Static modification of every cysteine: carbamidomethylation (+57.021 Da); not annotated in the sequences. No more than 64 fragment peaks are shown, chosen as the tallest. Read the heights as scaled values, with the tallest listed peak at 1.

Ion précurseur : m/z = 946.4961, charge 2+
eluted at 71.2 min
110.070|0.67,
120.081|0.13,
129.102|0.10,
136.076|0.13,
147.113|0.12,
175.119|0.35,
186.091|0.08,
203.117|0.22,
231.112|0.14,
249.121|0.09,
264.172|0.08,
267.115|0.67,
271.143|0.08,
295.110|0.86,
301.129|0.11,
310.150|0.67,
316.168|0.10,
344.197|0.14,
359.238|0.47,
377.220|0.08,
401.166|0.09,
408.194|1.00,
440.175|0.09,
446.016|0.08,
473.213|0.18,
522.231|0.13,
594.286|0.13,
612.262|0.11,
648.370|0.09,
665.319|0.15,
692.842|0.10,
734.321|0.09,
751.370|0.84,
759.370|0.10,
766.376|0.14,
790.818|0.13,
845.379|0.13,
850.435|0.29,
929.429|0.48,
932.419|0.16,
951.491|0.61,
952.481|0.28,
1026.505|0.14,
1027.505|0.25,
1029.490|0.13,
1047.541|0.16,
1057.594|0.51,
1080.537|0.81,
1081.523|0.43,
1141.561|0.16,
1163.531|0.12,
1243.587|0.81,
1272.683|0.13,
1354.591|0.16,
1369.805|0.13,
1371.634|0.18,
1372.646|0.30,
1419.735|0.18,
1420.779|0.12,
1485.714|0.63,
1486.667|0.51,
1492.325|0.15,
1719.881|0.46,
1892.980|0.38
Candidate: TAHYFNTPVNVTGLMVK
Confidence: 0.90
Protein match: Male fertility factor kl3 (kl-3, A8Y5B7) | Species: Drosophila melanogaster | Stretches of unproven order: T1-A2, V9-V11, T12-L14, M15-V16
Ions assigned: y1 +K at 147.11 | y3 +MV at 377.22 | y6 +TGL at 648.37 | y10 at 1057.59 | y12 +NT at 1272.68 | y15 +HYF at 1719.88 | b3 +TAH at 310.15 | b4 +Y at 473.21 | b6 +FN at 734.32 | b8 +TP at 932.42 | y1-H2O at 129.10 | b13-H2O^2 at 692.84 | internal-LMV at 344.20 | immonium H at 110.07 | immonium F at 120.08 | immonium Y at 136.08
Likely co-fragmented peptide: M[+15.9949]FLNQYETVNYDALR/2 at m/z 946.94, with y1 at 175.12 | b2 at 295.11 | y3 at 359.24 | b3 at 408.19 | b4 at 522.23 | y6 at 751.37 | y7 at 850.44 | y8 at 951.49 | y10 at 1243.59

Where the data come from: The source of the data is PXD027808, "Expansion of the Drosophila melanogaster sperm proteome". The sample material stems from Drosophila melanogaster. Recorded for this sample: strain: w1118; material: sperm from seminal vesicles; time: 7 days old; medium: cornmeal medium. The digestion used trypsin. What were the spectra measured on? Q Exactive.